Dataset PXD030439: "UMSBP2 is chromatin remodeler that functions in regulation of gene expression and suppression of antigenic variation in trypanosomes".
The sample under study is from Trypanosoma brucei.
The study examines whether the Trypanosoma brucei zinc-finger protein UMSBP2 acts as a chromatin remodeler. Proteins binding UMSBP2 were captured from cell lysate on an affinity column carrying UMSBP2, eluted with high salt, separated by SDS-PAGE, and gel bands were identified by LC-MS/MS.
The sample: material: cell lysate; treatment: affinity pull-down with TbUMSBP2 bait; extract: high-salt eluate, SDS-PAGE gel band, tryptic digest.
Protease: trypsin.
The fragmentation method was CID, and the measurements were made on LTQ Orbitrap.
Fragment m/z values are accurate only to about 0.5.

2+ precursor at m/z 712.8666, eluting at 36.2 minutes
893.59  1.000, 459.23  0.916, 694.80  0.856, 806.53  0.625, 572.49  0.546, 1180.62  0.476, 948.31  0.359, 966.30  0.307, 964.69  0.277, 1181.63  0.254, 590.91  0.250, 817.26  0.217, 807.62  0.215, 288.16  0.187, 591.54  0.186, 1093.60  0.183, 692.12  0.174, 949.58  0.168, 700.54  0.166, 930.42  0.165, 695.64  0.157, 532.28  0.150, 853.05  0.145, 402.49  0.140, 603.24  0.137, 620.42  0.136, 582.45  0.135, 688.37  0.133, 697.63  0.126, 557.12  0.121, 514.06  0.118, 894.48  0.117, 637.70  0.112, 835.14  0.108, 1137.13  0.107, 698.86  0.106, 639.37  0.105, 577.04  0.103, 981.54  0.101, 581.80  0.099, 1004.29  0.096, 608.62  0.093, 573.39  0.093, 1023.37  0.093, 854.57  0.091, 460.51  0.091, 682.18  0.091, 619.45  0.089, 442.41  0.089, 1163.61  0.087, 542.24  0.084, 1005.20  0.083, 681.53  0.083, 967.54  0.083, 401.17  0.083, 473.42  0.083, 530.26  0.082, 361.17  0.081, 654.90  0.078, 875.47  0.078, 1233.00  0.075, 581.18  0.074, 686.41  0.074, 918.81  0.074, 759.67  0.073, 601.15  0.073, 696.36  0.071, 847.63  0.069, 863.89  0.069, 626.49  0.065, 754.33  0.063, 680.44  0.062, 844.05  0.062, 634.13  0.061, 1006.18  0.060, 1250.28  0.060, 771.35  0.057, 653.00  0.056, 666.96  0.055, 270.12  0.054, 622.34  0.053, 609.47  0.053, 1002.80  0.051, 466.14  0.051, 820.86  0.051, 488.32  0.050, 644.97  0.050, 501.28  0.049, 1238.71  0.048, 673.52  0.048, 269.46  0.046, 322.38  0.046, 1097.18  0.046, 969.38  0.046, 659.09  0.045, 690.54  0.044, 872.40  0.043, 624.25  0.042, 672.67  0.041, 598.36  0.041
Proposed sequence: LMSEASSFLGNLR
Confidence: 99%
Mods: none
Elemental formula: C61H101N17O20S
Share of listed intensity explained: 45%
Source protein: EF-hand domain-containing protein (Tb11.01.3960, Q382W6)
Protein positions: 563-575
Species: Trypanosoma brucei
Observed mass: 1423.719 Da
Stretches of unproven order: L1-M2, S7-F8, L12-R13
Peak labels: {"y2": 288.16, "y3": 402.49, "y4": 459.23, "b5": 532.28, "y5": 572.49, "y5 isotope": 573.39, "y11^2": 590.91, "b6": 619.45, "b7-H2O": 688.37, "y7": 806.53, "y7 isotope": 807.62, "y8-H2O": 875.47, "y8": 893.59, "y8 isotope": 894.48, "y9": 964.69, "b9": 966.30, "b10": 1023.37, "y10": 1093.60, "y11-NH3": 1163.61, "y11": 1180.62, "y11 isotope": 1181.63}